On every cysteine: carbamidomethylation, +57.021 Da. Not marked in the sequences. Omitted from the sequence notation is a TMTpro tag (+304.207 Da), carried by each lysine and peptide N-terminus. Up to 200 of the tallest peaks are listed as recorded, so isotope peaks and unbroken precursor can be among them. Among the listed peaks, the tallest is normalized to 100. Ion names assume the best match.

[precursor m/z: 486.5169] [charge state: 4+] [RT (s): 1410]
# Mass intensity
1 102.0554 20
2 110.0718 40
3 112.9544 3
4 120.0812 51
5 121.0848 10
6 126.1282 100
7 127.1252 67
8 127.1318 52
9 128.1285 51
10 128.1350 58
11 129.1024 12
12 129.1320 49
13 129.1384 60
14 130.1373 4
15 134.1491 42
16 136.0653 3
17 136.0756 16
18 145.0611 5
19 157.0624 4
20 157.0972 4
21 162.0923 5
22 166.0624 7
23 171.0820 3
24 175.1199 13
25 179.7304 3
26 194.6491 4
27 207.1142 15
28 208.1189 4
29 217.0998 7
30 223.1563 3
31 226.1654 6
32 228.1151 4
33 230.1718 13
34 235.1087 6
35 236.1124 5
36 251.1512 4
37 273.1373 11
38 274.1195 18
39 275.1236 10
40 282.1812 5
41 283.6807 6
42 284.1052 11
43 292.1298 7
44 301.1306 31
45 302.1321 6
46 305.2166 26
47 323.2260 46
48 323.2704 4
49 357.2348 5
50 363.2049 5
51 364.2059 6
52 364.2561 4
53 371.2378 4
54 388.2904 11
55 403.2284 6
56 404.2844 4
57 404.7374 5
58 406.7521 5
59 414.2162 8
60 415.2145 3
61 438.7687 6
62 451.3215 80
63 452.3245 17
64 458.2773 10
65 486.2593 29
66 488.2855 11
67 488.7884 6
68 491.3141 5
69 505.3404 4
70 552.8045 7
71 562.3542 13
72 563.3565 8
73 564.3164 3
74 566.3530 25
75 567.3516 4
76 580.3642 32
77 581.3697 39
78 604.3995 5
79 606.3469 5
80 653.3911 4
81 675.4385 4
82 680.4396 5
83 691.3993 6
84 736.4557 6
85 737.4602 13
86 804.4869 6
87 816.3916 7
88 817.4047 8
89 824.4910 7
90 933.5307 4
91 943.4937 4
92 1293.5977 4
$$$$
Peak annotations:
451.3215,y1 +K
226.1654,y1^2
566.3530,y2 +D
283.6807,y2^2
653.3911,y3 +S
403.2284,b4^2
488.2855,b6^2 +VA
552.8045,b7^2 +E
102.0554,imm. E
110.0718,imm. H
136.0756,imm. Y
305.2166,intact tag
126.1282,tag reporter
127.1252,tag reporter
127.1318,tag reporter
128.1285,tag reporter
128.1350,tag reporter
129.1320,tag reporter
129.1384,tag reporter
130.1373,tag reporter
134.1491,tag reporter
452.3245,y1 13C
488.7884,b6^2 13C
567.3516,y2 13C
Possible sequences:
#1 YHISVAEEGSDK [95%]
Chemical formula: C73[13C]14H137N17[15N]4O28
Theoretical neutral mass: 1942.0293 Da
Error: +4.7 ppm
Intensity explained: 54%
Bonds covered: 6 of 11
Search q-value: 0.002
Source protein: Intermembrane lipid transfer protein VPS13A (Vps13a, Q5H8C4)
Order taken from the database: Y1-S4, V5-A6, E8-G9

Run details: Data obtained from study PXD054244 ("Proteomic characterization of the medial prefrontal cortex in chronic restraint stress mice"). Sampled organism(s): Mus musculus. Proteins were cut into peptides with trypsin. MS used: Orbitrap Fusion Lumos.